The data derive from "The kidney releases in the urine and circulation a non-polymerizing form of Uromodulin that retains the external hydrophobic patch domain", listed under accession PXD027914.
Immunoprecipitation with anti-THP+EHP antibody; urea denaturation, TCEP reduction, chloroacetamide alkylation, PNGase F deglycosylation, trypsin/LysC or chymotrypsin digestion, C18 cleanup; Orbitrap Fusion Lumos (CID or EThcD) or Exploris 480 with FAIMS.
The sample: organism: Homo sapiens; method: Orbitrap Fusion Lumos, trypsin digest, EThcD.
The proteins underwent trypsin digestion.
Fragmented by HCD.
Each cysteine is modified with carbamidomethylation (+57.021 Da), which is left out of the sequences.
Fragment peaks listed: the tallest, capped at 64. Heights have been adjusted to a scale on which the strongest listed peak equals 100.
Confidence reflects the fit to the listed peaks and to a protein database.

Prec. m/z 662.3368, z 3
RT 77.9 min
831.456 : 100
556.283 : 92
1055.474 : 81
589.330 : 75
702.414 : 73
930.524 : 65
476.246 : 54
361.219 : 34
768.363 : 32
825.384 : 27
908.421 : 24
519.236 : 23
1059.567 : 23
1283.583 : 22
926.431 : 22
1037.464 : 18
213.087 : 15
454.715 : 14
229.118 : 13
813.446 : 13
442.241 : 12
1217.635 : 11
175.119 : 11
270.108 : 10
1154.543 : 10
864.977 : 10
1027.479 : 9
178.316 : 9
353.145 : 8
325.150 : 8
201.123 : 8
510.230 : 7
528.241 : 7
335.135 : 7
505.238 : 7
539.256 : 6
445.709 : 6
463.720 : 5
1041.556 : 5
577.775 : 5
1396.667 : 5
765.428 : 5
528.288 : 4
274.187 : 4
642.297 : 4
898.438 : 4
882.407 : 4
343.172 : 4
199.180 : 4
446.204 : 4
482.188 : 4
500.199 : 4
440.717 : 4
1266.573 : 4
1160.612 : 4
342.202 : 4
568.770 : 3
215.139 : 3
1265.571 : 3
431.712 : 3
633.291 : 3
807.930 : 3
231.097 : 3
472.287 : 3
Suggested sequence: RGEVNPDGTEVELIDSVR - high, 99%
Modifications: none; Calculated mass: 1983.9861 Da; Explained intensity: 91%; Precursor neutral mass: 1983.989 Da
Identified fragments:
mz,ion
831.456,y7
556.283,b5
1055.474,b10
589.330,y5
702.414,y6
930.524,y8
476.246,y4
361.219,y3
768.363,b7
825.384,b8
908.421,b9-H2O
519.236,b10-H2O++
1059.567,y9
1283.583,b12
926.431,b9
1037.464,b10-H2O
213.087,int(PD)
454.715,b9-H2O++
229.118,int(EV)
813.446,y7-H2O
442.241,b4
1217.635,y11
175.119,y1
270.108,int(PDG)
1154.543,b11
1027.479,a10
201.123,int(EV-CO)
528.241,b10++
539.256,b5-NH3
463.720,b9++
1041.556,y9-H2O
577.775,b11++
1396.667,b13
528.288,a5
274.187,y2
642.297,b12++
898.438,a9
343.172,b3
500.199,int(PDGTE)
1266.573,b12-H2O iso1
1160.612,y10
342.202,int(VEL)
568.770,b11-H2O++
1265.571,b12-H2O
633.291,b12-H2O++
231.097,int(TE)